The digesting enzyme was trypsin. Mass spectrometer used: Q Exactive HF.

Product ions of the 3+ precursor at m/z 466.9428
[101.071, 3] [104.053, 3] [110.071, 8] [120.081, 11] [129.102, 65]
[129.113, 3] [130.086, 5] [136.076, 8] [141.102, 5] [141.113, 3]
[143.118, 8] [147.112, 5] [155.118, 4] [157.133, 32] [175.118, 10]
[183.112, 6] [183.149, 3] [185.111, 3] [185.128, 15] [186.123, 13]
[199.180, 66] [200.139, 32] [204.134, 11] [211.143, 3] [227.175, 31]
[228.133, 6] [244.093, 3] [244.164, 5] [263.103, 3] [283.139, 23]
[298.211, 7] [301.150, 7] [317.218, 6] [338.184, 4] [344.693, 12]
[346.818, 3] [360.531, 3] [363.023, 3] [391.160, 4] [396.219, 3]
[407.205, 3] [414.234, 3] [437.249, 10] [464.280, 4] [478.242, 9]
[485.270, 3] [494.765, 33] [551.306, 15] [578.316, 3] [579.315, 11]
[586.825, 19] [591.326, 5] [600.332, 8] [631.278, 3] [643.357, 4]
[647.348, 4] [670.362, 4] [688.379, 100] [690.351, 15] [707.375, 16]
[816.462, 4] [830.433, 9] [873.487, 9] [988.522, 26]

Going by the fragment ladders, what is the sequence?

The neutral mass of the precursor (m/z 466.9428, 3+) is 1397.807 Da.

Start at 19.018 (water plus a proton) and follow the y series from the C-terminus:
y1 175.118: +156.100 = R
y3 407.205: +232.087 = a gap that may be M + T (this step gives no order)
y4 478.242: +71.037 = A
y5 591.326: +113.084 = L/I
y6 688.379: +97.053 = P
y8 873.487: +185.108 = a gap that may be G + K (this step gives no order)
y9 988.522: +115.035 = a gap consistent with D
Last y -> MH+ (whole peptide): 410.29 = residues not identified by this step

Take a proton (1.007) as the start and read the b series from the N-terminus:
b2 227.175: +226.168 = a gap consistent with L/I + L/I
b3 298.211: +71.036 = A

Given the precursor mass, the b ion at 298.211 and the y ion at 988.522 break bonds that are 113.09 apart: L/I

Putting the steps together: <gap 226.168>AL<gap 115.035><gap 185.108>PLA<gap 232.087>R. This is not a full sequence. Leu and Ile weigh the same, so both are written L.

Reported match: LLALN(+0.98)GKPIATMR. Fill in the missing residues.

226.168 = LL (calculated 226.168)
115.035 = N(+0.98) (calculated 115.027)
185.108 = GK (calculated 185.116)
232.087 = TM (calculated 232.088)
The whole peptide comes to 1397.806 Da, against 1397.807 measured.

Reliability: 0.99
Marked peaks: M immonium 104.053, R immonium 129.113, int(LA-CO) 157.133, y(1) 175.118, int(PI-CO) 183.149, int(LA) 185.128, int(GK) 186.123, a(2) 199.180, int(PI) 211.143, b(2) 227.175, b(3) 298.211, int(N(+0.98)GK) 301.150, y(6) 2+ 344.693, y(3) 407.205, int(LN(+0.98)GK) 414.234, y(8) 2+ 437.249, y(4) 478.242, y(9) 2+ 494.765, y(10) 2+ 551.306, y(11)-NH3 2+ 578.316, y(11) 2+ 586.825, y(5) 591.326, y(6)-H2O 670.362, y(6) 688.379, y(8) 873.487, y(9) 988.522